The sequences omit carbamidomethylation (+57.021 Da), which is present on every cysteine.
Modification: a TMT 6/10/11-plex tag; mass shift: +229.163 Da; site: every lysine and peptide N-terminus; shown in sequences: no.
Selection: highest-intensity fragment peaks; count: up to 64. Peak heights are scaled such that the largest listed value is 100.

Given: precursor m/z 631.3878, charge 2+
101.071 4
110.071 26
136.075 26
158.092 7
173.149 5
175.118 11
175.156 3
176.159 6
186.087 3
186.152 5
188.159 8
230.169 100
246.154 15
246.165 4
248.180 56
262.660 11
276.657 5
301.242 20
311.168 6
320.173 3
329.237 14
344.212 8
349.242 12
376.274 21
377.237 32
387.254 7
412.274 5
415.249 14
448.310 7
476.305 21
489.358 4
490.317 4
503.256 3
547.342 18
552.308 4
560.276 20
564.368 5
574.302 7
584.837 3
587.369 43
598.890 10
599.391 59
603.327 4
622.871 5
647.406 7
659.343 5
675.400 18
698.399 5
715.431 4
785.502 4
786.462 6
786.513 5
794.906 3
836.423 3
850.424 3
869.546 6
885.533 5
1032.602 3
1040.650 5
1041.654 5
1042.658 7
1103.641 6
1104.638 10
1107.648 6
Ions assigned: y1 (376.274), y2 (490.317), y3 (587.369), y4 (715.431), y5 (786.462), y6 (885.533), b1 (377.237), b2 (476.305), b3 (547.342), b4 (675.400), y4-17 (698.399), a1 (349.242), a2 (448.310), a4 (647.406), parent-17^2 (622.871), imm Q (101.071), intact tag (230.169)
Peptide: FVAQPNK (almost certain)
Chemical formula: C53[13C]8H98N12[15N]2O14
Precursor error: +1.1 ppm
Bond coverage: 6 of 6
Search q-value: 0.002
Source protein: Protein mono-ADP-ribosyltransferase PARP3 (Parp3, Q3ULW8)
Observed mass: 1260.761 Da
Order taken from the database: none

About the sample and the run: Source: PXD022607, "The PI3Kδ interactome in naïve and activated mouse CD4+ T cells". This one is from Mus musculus. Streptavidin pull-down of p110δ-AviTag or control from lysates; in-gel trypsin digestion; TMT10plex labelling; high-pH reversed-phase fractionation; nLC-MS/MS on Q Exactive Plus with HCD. The sample: material: CD4+ T cell blasts; extract: streptavidin affinity purification; mixed: p110δ-AviTag vs control pull-down, unstimulated vs TCR-stimulated. The proteins had been digested by trypsin. Peptides were fragmented with HCD and the spectra were recorded on Q Exactive Plus.